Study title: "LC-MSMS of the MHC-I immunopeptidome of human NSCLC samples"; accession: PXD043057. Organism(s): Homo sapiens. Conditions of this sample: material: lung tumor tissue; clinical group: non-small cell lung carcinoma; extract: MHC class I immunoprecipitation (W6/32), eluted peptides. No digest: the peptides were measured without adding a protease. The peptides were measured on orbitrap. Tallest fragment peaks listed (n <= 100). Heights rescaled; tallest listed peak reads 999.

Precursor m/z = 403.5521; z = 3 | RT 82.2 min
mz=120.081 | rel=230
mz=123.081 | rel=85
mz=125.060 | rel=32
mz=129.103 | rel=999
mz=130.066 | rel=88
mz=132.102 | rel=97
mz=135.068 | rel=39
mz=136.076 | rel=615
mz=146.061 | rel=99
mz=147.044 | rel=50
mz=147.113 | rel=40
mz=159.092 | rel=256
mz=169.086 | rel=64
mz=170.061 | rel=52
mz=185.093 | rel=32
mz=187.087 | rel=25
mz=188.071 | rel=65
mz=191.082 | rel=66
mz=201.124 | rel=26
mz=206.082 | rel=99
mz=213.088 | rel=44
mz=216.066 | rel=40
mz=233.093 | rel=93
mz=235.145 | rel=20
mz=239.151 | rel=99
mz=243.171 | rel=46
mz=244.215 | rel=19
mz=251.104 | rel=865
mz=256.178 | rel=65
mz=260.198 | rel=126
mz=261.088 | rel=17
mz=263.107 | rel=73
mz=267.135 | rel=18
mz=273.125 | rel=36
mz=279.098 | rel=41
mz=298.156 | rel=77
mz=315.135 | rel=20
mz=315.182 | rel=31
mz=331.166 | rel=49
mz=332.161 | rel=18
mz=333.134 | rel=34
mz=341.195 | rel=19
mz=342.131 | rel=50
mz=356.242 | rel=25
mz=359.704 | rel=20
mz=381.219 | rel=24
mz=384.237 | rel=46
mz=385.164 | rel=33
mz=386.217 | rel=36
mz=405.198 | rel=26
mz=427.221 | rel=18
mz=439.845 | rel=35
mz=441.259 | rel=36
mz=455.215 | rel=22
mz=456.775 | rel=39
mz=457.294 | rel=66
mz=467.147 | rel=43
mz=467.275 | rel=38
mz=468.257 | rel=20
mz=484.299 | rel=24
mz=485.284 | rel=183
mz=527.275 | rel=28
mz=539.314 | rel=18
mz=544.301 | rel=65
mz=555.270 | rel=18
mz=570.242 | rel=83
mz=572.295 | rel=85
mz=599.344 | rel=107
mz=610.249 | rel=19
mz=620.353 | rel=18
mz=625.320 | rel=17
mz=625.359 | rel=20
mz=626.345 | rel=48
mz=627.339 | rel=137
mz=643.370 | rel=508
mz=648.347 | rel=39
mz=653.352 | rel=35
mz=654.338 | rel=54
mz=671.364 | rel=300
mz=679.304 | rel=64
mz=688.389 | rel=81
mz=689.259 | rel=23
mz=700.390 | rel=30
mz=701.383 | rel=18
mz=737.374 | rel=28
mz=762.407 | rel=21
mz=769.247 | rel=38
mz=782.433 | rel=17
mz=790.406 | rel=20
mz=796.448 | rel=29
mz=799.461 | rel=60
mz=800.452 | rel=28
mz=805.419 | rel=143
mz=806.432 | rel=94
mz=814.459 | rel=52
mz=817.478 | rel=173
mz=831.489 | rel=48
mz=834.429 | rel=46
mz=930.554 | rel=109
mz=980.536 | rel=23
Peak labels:
a2: 251.104
Imm-Y: 136.076
Imm-W: 159.092
int. VRQT: 485.284
y2: 260.198
y7: 930.554
y1: 132.102
int. RQTW: 572.295
y6-NH3: 814.459
y6: 831.489
y2-NH3: 243.171
int. VRQ: 384.237
b2: 279.098
y7-H2O++: 456.775
int. RQT: 386.217
b2-H2O: 261.088
Matches:
#1 DYVRQTWKL [90%]
Mods: none
Calculated monoisotopic mass: 1207.6350 Da
Precursor error: -0.4 ppm
Matched intensity: 32%
From protein: Tyrosine-protein kinase ZAP-70 (ZAP70, P43403)
Residues: 125-133
Measured neutral mass: 1207.634 Da